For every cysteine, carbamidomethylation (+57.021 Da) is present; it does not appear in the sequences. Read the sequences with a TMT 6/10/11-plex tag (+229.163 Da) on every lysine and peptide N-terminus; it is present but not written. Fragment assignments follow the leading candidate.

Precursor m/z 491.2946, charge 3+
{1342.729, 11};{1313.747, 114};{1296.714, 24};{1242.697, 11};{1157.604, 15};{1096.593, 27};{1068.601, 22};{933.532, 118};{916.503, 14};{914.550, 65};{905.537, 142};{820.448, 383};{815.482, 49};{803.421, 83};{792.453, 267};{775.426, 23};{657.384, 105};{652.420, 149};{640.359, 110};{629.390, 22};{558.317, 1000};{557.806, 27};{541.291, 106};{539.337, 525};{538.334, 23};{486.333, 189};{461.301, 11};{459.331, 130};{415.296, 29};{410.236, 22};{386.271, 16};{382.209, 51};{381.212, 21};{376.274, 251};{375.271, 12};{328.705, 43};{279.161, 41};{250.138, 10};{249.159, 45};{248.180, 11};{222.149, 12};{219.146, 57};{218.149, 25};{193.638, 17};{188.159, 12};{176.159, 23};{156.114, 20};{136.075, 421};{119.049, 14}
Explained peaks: 136.075 (imm(Y)), 193.638 (b1 2+), 222.149 (b2 2+), 376.274 (y1), 386.271 (b1), 415.296 (a2), 539.337 (y2), 541.291 (b3-NH3), 558.317 (b3), 629.390 (a4), 640.359 (b4-NH3), 652.420 (y3), 657.384 (b4), 792.453 (a5), 803.421 (b5-NH3), 815.482 (y4), 820.448 (b5), 905.537 (a6), 914.550 (y5), 916.503 (b6-NH3), 933.532 (b6), 1068.601 (a7), 1096.593 (b7)
Possible peptides:
* RGDVYIYK	0.99
Calculated mass: 1470.8600 Da
Error: +1.3 ppm
Intensity explained: 80%
Cleavages seen: 7 of 7
Source protein: Actin-interacting protein 1 (NEMVEDRAFT_v1g164461, A7RZB4)
Position in protein: 466-473

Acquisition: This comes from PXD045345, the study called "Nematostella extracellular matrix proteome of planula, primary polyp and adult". Taxonomy: Nematostella vectensis. Recorded for this sample: material: decellularized mesoglea (extracellular matrix). The protease used was trypsin. Tandem mass spectra were obtained on Q Exactive.